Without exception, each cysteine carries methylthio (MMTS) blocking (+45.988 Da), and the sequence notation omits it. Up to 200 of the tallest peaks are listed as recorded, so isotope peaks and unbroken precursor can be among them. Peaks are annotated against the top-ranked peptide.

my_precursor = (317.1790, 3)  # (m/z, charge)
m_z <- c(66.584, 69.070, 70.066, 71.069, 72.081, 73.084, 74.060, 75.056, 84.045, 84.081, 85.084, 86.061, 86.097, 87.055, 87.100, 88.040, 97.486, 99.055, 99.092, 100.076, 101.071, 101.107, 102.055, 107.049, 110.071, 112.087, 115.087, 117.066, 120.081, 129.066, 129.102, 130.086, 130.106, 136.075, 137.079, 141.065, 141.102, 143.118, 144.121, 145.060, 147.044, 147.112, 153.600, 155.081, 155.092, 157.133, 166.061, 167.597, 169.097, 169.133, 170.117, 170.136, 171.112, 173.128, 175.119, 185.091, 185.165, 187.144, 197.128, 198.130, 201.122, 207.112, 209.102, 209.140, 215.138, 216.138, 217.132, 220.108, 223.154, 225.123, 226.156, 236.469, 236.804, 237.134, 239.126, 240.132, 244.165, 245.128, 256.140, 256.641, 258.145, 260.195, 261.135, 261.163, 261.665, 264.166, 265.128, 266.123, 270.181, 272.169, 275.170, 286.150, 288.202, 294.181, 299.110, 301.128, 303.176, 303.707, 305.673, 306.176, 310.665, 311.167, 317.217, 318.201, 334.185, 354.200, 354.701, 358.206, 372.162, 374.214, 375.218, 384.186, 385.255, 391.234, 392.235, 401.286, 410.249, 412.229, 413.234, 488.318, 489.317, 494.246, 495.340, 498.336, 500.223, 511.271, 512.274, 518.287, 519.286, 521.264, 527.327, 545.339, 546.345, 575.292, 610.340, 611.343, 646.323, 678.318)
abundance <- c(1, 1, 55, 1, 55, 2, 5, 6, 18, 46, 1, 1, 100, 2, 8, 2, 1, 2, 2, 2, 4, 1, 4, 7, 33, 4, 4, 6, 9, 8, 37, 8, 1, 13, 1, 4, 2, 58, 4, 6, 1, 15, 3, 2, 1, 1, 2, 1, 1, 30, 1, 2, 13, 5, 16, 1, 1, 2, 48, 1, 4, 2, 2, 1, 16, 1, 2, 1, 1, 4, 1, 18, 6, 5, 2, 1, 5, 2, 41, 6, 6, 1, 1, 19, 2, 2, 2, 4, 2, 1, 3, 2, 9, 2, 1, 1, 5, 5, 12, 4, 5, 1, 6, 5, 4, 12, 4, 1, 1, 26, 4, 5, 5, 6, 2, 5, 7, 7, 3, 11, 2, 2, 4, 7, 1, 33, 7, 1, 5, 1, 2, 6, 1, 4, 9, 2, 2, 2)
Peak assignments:
y1 +R 175.119
y2 +Q 303.176
y3 +A 374.214
y4 +H 511.271
y4++ 256.140
y5 +V 610.340
y5++ 305.673
y6++ +P 354.200
y6+++ 236.469
y2-NH3 286.150
y4-NH3 494.246
b2-H2O 225.123
a1 102.055
a2 215.138
internal-PV-CO 169.133
internal-PV 197.128
internal-HA 209.102
internal-VH-CO 209.140
internal-VH 237.134
internal-PVH 334.185
immonium P 70.066
immonium V 72.081
immonium E-H2O 84.045
immonium L/I 86.097
immonium Q 101.071
immonium H 110.071
immonium R-NH3 112.087
immonium P 13C 71.069
immonium V 13C 73.084
immonium L/I 13C 87.100
internal-PV-CO 13C 170.136
internal-PV 13C 198.130
y6+++ 13C 236.804
y4++ 13C 256.641
y5++ 13C 306.176
y6++ 13C 354.701
y3 13C 375.218
y4 13C 512.274
y5 13C 611.343
Peptide matches:
* ELPVHAQR (99%)
Matched intensity: 56%
Cleavages seen: 6 of 7
Protein: Pre-mRNA-splicing factor ATP-dependent RNA helicase PRP43 (PRP43, P53131)
Species: Saccharomyces cerevisiae

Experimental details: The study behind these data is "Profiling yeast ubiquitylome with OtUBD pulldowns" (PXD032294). The sample was sourced from Saccharomyces cerevisiae. Sample conditions: material: whole cell lysate, affinity pulldown eluate; medium: YPD; time: mid-exponential phase. Peptides were produced with trypsin as the protease. Acquisition was done on Q Exactive.